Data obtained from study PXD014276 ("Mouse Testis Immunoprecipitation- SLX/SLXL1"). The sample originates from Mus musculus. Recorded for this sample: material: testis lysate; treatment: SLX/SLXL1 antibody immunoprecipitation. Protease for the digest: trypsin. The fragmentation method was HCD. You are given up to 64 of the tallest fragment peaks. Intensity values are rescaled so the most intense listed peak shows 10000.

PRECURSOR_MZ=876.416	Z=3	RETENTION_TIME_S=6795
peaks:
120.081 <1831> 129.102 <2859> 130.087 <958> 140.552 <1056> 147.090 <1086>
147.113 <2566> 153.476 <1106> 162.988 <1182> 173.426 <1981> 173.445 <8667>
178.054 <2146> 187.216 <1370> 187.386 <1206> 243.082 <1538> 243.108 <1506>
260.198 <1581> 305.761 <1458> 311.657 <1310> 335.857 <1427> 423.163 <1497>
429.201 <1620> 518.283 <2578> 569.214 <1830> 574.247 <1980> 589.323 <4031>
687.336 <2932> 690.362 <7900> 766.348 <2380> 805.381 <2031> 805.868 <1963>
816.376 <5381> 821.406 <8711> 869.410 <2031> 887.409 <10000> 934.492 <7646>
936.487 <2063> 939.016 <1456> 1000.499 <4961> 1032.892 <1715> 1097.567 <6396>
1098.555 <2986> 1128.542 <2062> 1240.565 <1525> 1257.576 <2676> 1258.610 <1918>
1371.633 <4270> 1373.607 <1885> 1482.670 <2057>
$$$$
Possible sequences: {"SNEKDLEAIQQNC(+57.02)YLMTAEELK": "99%"}
PTMs: carbamidomethylation on C13 | Monoisotopic mass: 2626.2255 Da | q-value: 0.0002 | Source protein: CDK5 regulatory subunit-associated protein 2 (Cdk5rap2, Q8K389) | Residues: 494-515 | Precursor neutral mass: 2626.226 Da
Annotated peaks:
mz,ion
147.113,y1 +K
260.198,y2 +L
518.283,y4 +EE
589.323,y5 +A
690.362,y6 +T
821.406,y7 +M
934.492,y8 +L
1097.567,y9 +Y
1257.576,y10 +C(+57.02)
1371.633,y11 +N
574.247,b5
687.336,b6 +L
816.376,b7 +E
887.409,b8 +A
1000.499,b9 +I
1128.542,b10 +Q
129.102,y1-H2O
130.087,y1-NH3
1240.565,y10-NH3
1482.670,y12-NH3
805.381,y13-H2O++
805.868,y13-NH3++
869.410,b8-H2O
243.108,int(QN)
429.201,int(DLEA)